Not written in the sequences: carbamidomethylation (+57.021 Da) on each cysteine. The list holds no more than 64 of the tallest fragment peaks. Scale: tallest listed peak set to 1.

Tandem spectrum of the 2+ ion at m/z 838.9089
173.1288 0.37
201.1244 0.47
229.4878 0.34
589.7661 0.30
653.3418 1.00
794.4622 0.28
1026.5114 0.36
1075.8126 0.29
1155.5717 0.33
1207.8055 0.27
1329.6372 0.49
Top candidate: SLFSSEEMLPSFFR 90%
Chemical formula: C77H113N17O23S
Calculated monoisotopic mass: 1675.7916 Da
Error: +6.9 ppm
Measured neutral mass: 1675.803 Da
Stretches of unproven order: S1-L2, E7-L9, P10-R14
Peaks accounted for:
653.3418	y5
1329.6372	y11
201.1244	b2
173.1288	a2
1026.5114	y8
1155.5717	y9

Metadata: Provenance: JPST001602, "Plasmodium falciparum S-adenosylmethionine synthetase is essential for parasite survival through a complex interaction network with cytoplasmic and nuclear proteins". Conditions of this sample: organism: Plasmodium falciparum; strain: NF54; extract: streptavidin pull-down of biotinylated proteins; method: nanoLC-MS/MS Orbitrap Exploris 480 DDA positive mode. Proteins were cut into peptides with trypsin. MS/MS fragmentation: HCD.